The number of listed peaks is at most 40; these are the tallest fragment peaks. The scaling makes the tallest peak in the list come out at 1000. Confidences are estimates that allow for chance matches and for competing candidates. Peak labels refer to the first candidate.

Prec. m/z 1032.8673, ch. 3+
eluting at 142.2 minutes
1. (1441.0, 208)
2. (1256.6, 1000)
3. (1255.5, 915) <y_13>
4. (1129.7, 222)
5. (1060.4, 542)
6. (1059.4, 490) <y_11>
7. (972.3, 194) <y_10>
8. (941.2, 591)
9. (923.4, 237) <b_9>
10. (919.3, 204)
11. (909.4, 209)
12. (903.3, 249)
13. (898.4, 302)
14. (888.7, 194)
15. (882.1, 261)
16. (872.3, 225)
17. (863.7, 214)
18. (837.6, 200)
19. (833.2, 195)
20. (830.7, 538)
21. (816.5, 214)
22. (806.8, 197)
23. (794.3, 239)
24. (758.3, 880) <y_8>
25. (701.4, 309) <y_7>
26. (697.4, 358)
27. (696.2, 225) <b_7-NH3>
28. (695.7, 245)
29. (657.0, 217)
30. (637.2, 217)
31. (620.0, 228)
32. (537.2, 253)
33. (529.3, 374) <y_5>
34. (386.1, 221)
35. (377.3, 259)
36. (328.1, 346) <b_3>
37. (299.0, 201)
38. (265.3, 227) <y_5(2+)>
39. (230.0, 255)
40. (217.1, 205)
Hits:
1) EVVVTANPLGSDLNDM(+15.99)VAPVSTLGGDALAVR - probable, 90%
Chemical formula: C132H222N36O47S; Mass error: -0.3 ppm; Bond coverage: 8 of 30; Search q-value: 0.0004; Observed mass: 3095.580 Da; Order taken from the database: E1-V3, V4-L9, G10-A18, P19-V20, T22-L23, G25-D26, A27-R31

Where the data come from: Species sampled: Cupriavidus necator H16. Cupriavidus necator was grown in bioreactors on different H2:CO2 gas ratios (1:1, 3:1, 8:1) to study single cell protein and PHB production. Cell pellets were sampled on days 0, 1 and 7 for label-free proteomics to compare protein expression across gas ratios and time. Sample details: strain: H16 (ATCC 17699); material: cell pellet; medium: defined minimal medium DSM 55 modified. Enzyme: trypsin. Data acquired on Orbitrap Fusion Lumos. Low-resolution MS/MS; allow 0.5 m/z on fragment masses.